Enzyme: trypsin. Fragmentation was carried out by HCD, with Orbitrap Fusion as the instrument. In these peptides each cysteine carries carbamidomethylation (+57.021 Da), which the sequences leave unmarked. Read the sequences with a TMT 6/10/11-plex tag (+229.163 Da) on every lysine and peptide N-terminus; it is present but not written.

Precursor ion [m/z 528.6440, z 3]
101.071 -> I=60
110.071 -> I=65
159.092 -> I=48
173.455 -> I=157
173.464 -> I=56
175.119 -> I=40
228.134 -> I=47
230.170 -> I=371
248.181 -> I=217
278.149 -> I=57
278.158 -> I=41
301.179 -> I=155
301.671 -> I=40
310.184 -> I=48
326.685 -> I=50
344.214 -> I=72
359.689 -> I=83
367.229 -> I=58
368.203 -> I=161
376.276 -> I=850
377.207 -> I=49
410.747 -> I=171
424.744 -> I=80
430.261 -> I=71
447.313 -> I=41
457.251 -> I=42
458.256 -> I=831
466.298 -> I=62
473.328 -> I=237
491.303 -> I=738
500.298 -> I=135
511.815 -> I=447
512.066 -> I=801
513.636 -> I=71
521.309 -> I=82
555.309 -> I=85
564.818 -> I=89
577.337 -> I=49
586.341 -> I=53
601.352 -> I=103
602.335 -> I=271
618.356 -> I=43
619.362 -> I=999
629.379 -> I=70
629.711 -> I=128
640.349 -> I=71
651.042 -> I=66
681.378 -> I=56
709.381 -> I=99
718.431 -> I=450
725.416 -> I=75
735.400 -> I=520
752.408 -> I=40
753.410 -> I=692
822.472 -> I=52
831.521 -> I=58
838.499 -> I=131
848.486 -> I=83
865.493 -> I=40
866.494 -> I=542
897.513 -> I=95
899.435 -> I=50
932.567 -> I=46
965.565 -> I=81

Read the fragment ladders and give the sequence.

The 3+ precursor at m/z 528.6440 corresponds to a neutral mass of 1582.910 Da.

For the y series, read from the C-terminus and start from water plus a proton (19.018):
y1 376.276: +357.258 = K(+229.16)
y2 491.303: +115.027 = D
y3 619.362: +128.059 = Q
y4 718.431: +99.069 = V
y5 831.521: +113.090 = L/I
y6 932.567: +101.046 = T
Intact peptide (MH+) less the final y ion: 651.35 = residues not identified by this step

Beginning at a proton (1.007), read the b ions from the N-terminus:
b1 344.214: +343.207 = N with the terminal +229.16
b2 458.256: +114.042 = N
b3 555.309: +97.053 = P
b5 753.410: +198.101 = tentatively P + T, order unknown
b6 866.494: +113.084 = L/I
b7 965.565: +99.071 = V
Remaining mass between the last b ion and MH+ - H2O: 600.34 = residues not identified by this step

Joining the ladders at b 555.309 and y 932.567: 97.05 = P

The peptide matched here is NNPPTIVQDK; its mass is calculated as 1582.908 Da. Caveat: nothing in these steps tells L from I.

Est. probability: 0.99
Fragment matches:
376.276 → y1
491.303 → y2
619.362 → y3
310.184 → y3 2+
718.431 → y4
831.521 → y5
932.567 → y6
344.214 → b1
458.256 → b2
555.309 → b3
753.410 → b5
866.494 → b6
965.565 → b7
601.352 → y3-H2O
602.335 → y3-NH3
301.179 → y3-H2O 2+
301.671 → y3-NH3 2+
735.400 → b5-H2O
848.486 → b6-H2O
430.261 → a2
725.416 → a5
838.499 → a6
228.134 → VQ internal
101.071 → immonium Q
230.170 → intact tag